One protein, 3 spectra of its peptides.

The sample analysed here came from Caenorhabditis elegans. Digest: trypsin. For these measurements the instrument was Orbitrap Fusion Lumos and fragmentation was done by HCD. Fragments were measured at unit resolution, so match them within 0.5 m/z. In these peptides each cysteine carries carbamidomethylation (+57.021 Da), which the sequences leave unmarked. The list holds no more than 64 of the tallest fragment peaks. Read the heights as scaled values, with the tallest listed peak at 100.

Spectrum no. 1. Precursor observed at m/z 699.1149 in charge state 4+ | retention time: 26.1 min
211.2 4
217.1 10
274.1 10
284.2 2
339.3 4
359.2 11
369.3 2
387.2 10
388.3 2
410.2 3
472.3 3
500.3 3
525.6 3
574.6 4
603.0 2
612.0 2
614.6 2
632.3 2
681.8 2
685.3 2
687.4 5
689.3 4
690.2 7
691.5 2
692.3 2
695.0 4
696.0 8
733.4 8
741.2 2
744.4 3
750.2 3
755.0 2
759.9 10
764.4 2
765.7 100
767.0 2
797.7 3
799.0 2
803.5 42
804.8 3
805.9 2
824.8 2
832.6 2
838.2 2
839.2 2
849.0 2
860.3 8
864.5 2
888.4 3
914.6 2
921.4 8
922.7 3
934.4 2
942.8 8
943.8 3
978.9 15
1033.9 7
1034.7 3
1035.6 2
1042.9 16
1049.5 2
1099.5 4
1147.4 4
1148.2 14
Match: SEGIIPIQAGSNKYASQKGMTGFGVPR (secure, 99%)
Fragment matches:
- 765.7: b15^2 or y22^3
- 803.5: y23^3
- 1042.9: y20^2
- 978.9: y19^2
- 359.2: a4
- 387.2: b4
- 274.1: b3
- 217.1: b2
- 733.4: y7
- 921.4: y9
- 472.3: a5
- 500.3: b5
- 410.2: y4-H2O
- 692.3: b7-H2O
- 864.5: y8
- 1049.5: y10
- 632.3: y6
- 388.3: b4+i

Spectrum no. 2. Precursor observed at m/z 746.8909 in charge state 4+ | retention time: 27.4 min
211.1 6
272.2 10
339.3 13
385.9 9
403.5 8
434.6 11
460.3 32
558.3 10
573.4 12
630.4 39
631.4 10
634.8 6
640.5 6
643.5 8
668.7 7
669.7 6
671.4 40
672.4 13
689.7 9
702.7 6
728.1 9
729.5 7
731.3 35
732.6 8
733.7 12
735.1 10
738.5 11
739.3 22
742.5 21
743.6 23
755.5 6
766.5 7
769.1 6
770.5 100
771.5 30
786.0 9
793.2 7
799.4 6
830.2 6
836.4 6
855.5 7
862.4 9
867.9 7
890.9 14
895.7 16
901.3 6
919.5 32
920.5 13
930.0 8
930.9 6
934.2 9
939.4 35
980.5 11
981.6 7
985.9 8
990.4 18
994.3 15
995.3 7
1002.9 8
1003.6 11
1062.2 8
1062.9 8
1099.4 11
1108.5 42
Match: ARASDGIVPLQSGTNKLASQAGMTGIGMPR (secure, 99%)
Fragment matches:
- 770.5: b8
- 1108.5: y22^2 or b11
- 671.4: b7
- 630.4: y6
- 731.3: y7
- 939.4: y19^2
- 460.3: y4
- 919.5: y9
- 771.5: b8+i
- 739.3: y22^3
- 990.4: y10
- 895.7: y18^2
- 672.4: b7+i
- 920.5: y9+i
- 573.4: y5
- 434.6: b9^2
- 980.5: b10
- 558.3: b6
- 272.2: y2
- 631.4: y6+i
- 385.9: b8^2
- 862.4: y8
- 934.2: b19^2
- 689.7: b21^3
- 786.0: b24^3
- 1062.2: b22^2
- 981.6: b10+i
- 211.1: b2-NH3

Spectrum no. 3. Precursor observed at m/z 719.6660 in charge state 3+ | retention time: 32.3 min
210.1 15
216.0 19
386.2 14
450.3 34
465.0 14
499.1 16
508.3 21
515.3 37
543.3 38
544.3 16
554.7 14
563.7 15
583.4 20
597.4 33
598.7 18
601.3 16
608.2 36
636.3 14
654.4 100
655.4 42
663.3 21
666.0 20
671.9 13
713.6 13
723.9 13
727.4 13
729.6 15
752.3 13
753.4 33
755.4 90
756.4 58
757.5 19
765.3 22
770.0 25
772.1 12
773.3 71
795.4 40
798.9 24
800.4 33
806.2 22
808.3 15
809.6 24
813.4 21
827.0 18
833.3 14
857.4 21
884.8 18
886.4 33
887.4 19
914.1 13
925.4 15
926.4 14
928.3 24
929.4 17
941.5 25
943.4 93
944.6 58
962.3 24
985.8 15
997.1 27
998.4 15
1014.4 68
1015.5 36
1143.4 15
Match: [-17.0265]-QTSGWKEGASQAGMTGFGAFR (secure, 99%)
Fragment matches:
- 654.4: y6
- 943.4: y9
- 755.4: y7
- 1014.4: y10
- 944.6: y9+i
- 655.4: y6+i
- 543.3: b5
- 608.2: b12^2
- 450.3: y4
- 597.4: y5
- 800.4: b7
- 886.4: y8
- 928.3: b9
- 857.4: b8
- 887.4: y8+i
- 544.3: b5+i
- 601.3: y17^3
- 1143.4: b11
- 808.3: y16^2
- 925.4: y9-H2O
- 465.0: b9^2
- 636.3: b13^2 or y6-H2O
- 752.3: b15^2

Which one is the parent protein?
Calponin-like protein OV9M (clik-1, Q23050).

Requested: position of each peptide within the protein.
SEGIIPIQAGSNKYASQKGMTGFGVPR (99-125), ARASDGIVPLQSGTNKLASQAGMTGIGMPR (194-223), QTSGWKEGASQAGMTGFGAFR (287-307).

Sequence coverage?
78 of 406 residues, which is 19%.